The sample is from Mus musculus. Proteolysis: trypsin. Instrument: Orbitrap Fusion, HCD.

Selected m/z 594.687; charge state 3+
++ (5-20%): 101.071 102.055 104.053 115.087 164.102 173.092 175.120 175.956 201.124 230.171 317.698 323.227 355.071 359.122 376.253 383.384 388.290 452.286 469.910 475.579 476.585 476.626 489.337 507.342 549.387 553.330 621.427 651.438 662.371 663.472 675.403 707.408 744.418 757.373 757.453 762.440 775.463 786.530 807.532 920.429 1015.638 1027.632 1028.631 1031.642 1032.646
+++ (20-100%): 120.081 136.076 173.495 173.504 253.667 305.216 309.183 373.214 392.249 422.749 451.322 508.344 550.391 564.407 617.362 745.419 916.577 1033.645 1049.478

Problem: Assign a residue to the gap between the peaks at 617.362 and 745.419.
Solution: The gap is 128.057, which matches glutamine (Q), residue mass 128.059.

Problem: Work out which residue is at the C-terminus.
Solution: Lysine, K.

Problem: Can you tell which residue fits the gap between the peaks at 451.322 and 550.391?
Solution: The residue matching the gap of 99.069 is valine (V), residue mass 99.068.

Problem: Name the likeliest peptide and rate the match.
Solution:
#1 [+304.2071]-SPQQVMGSLVK[+304.2071] (confident)

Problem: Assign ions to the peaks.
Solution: 101.071 imm(Q) | 104.053 imm(M) | 305.216 intact tag | 392.249 b1 | 451.322 y1 | 550.391 y2 | 617.362 b3 | 663.472 y3 | 745.419 b4 | 807.532 y5